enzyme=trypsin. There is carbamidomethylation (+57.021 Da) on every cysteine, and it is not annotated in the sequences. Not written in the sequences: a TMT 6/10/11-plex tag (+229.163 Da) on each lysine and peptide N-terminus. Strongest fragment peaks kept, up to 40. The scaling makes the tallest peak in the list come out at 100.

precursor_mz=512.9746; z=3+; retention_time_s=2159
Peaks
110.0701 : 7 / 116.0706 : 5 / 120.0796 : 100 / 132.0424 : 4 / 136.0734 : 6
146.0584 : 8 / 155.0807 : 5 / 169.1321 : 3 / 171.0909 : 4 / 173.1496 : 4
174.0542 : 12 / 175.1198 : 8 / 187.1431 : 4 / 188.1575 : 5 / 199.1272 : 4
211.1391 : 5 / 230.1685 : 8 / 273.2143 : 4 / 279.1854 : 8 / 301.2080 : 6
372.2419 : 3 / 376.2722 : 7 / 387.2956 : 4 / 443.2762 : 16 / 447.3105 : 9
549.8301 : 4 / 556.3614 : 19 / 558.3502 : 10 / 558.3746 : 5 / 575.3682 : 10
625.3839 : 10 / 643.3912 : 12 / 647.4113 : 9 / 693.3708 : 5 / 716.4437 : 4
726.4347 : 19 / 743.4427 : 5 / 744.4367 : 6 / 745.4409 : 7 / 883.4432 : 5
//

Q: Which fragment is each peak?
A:
* 376.2722 = y1 +K
* 447.3105 = y2 +A
* 575.3682 = y3 +Q
* 301.2080 = b1 +A
* 372.2419 = b2 +A
* 443.2762 = b3 +A
* 556.3614 = b4 +L
* 643.3912 = b5 +S
* 744.4367 = b6 +T
* 625.3839 = b5-H2O
* 726.4347 = b6-H2O
* 273.2143 = a1
* 716.4437 = a6
* 120.0796 = F immonium
* 230.1685 = intact tag

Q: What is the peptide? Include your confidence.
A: AAALSTFAQAK (0.99)

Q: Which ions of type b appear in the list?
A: b1, b2, b3, b4, b5 and b6.

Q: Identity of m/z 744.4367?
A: At m/z 744.4367 the ion is b6, which denotes the first 6 residues (AAALST), charge 1+.

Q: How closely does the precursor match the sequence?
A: Computed m/z 512.9765, giving -3.7 ppm error.

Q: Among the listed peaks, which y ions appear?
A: y1, y2 and y3.